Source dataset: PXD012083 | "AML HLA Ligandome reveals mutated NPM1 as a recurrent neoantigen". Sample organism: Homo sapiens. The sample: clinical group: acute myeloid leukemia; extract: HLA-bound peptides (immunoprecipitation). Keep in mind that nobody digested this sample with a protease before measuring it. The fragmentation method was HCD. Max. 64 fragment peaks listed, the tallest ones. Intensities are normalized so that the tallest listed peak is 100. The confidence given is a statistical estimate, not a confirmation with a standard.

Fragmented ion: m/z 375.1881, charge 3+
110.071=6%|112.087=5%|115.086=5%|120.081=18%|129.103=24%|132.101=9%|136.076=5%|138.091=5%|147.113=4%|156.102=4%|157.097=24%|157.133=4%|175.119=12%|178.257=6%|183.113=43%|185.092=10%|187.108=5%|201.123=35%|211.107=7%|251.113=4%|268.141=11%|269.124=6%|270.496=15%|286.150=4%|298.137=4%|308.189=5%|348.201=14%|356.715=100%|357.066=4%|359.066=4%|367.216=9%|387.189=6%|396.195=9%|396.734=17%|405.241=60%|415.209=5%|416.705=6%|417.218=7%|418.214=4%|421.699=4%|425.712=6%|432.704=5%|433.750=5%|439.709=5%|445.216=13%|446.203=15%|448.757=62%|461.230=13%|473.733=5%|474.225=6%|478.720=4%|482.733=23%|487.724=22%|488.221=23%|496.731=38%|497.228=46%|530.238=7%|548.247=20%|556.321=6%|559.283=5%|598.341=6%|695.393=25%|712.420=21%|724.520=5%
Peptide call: ERFDSRSNL
Estimated probability: 99%
Monoisotopic mass: 1122.5418 Da; Error: +0.6 ppm; From protein: Zinc finger and BTB domain-containing protein 25 (ZBTB25, P24278); Location: 245-253; Species: Homo sapiens
Assignments: [(132.101, "y1"), (286.150, "b2"), (548.247, "b4"), (396.195, "b6 2+"), (439.709, "b7 2+"), (496.731, "b8 2+"), (559.283, "y5-NH3"), (268.141, "b2-H2O"), (269.124, "b2-NH3"), (415.209, "b3-H2O"), (530.238, "b4-H2O"), (387.189, "b6-H2O 2+"), (487.724, "b8-H2O 2+"), (488.221, "b8-NH3 2+"), (445.216, "internal SRSN"), (446.203, "internal DSRS"), (112.087, "immonium R-NH3"), (120.081, "immonium F")]